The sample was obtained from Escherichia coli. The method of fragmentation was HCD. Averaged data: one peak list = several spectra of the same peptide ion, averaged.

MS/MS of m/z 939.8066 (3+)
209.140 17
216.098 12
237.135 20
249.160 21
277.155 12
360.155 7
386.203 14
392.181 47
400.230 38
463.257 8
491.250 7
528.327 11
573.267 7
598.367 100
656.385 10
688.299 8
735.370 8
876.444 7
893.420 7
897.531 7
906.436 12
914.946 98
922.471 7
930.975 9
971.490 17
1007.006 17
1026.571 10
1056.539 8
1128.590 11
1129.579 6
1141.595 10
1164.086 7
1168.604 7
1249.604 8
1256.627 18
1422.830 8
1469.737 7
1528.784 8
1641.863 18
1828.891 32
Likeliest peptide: LYDVSQVAIPFDNVDDEQIQKPQR
Posterior probability: 99%
Molecular formula: C124H193N33O42
Calculated mass: 2816.3981 Da
Matched intensity: 68%
Backbone bonds with an ion: 15 of 23
From protein: Magnesium-transporting ATPase, P-type 1 (mgtA, P0ABB8)
Taxon: Escherichia coli
Assignments:
int(SQ) 216.098
a2 249.160
b2 277.155
int(PFD) 360.155
int(SQVA) 386.203
b3 392.181
y3 400.230
a4 463.257
b4 491.250
y4 528.327
int(PFDNV) 573.267
y5 656.385
int(PFDNVD) 688.299
y12++ 735.370
b8 876.444
y7 897.531
y15-NH3++ 906.436
y15++ 914.946
y16++ 971.490
y17++ 1007.006
y8 1026.571
y18++ 1056.539
y9 1141.595
y20++ 1164.086
b22-NH3++ 1249.604
y10 1256.627
y12 1469.737
y15 1828.891